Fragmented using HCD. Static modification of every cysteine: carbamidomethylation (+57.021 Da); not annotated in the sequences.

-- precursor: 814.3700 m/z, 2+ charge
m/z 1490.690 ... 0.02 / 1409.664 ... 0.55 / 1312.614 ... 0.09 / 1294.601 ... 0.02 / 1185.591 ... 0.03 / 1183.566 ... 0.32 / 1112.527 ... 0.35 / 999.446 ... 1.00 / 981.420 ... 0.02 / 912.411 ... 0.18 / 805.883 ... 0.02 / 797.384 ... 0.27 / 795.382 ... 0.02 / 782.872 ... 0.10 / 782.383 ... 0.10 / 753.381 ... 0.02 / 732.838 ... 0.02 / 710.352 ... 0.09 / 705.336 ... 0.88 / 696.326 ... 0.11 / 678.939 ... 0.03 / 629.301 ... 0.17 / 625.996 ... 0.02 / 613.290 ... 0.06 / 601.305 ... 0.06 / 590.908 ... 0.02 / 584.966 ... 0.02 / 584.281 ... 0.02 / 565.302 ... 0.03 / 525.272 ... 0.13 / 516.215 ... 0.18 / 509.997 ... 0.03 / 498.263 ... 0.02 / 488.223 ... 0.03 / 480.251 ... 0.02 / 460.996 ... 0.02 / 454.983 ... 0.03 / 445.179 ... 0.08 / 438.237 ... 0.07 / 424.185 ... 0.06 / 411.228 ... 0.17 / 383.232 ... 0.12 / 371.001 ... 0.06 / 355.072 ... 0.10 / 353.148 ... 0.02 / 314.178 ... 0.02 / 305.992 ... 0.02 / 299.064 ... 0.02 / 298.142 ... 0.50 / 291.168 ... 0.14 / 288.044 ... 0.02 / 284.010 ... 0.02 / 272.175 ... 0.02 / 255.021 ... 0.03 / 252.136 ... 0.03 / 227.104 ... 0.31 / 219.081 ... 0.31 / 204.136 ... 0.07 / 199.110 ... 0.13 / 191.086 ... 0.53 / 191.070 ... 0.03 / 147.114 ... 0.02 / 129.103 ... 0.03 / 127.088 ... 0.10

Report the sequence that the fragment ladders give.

The neutral mass is 1626.725 Da for the 2+ precursor at m/z 814.3700.

Reading the y ions from the C-terminus, with water plus a proton (19.018) as the start:
y1 147.114: +128.096 = K
y2 204.136: +57.022 = G
y3 291.168: +87.032 = S
y4 438.237: +147.069 = F
y5 525.272: +87.035 = S
y7 710.352: +185.080 = a gap (could be A + N, or G + Q, in either order)
y8 797.384: +87.032 = S
y9 912.411: +115.027 = D
y10 999.446: +87.035 = S
y11 1112.527: +113.081 = L/I
y12 1183.566: +71.039 = A
y13 1312.614: +129.048 = E
y14 1409.664: +97.050 = P
End of the y ladder to MH+: 218.07 = a gap (could be A + M(+15.99), or M + S, in either order)

From the N-terminus, the b series, with one proton (1.007) as its origin:
b2 219.081: +218.074 = a gap (could be A + M(+15.99), or M + S, in either order)
b4 445.179: +226.098 = a gap (could be E + P, in either order)
b5 516.215: +71.036 = A
b6 629.301: +113.086 = L/I

The steps fix (218.074 Da)PEALSDS(185.080 Da)SFSGK, where a mass stands for residues that they leave open. Mass does not tell L from I, so L stands for either.

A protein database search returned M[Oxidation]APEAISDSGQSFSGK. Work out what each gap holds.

- M[Oxidation]A: calculated 218.073, observed 218.074
- GQ: calculated 185.080, observed 185.080
Whole peptide: calculated 1626.720 Da, measured 1626.725.

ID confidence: 0.90
Annotated peaks: {"129.103": "y1-H2O", "147.114": "y1", "191.086": "a2", "199.110": "internal PE-CO", "204.136": "y2", "219.081": "b2", "227.104": "internal PE", "252.136": "b3-CH4SO", "291.168": "y3", "298.142": "internal APE", "411.228": "internal PEAI", "438.237": "y4", "445.179": "b4", "488.223": "a5", "498.263": "internal PEAIS", "516.215": "b5", "525.272": "y5", "565.302": "b6-CH4SO", "601.305": "a6", "613.290": "internal PEAISD", "629.301": "b6", "696.326": "y14-H2O 2+", "705.336": "y14 2+", "710.352": "y7", "797.384": "y8", "912.411": "y9", "999.446": "y10", "1112.527": "y11", "1183.566": "y12", "1294.601": "y13-H2O", "1312.614": "y13", "1409.664": "y14"}